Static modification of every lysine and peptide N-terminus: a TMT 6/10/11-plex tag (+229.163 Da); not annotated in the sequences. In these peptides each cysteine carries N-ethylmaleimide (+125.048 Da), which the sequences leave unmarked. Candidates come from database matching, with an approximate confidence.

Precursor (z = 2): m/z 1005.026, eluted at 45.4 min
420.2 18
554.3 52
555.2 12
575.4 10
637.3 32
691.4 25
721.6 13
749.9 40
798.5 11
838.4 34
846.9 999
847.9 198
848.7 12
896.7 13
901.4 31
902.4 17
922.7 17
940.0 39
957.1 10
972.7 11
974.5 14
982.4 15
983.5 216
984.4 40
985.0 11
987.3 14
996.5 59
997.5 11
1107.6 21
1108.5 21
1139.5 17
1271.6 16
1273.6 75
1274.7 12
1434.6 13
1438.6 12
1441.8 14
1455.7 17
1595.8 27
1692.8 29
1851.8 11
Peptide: not identified

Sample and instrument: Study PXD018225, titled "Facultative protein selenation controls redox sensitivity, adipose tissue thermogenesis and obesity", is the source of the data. The sample was obtained from Mus musculus. The sample was digested using trypsin. Instrument used: LTQ Orbitrap Velos. Fragmentation used: CID. MS2 resolution: low (0.5 m/z tolerance).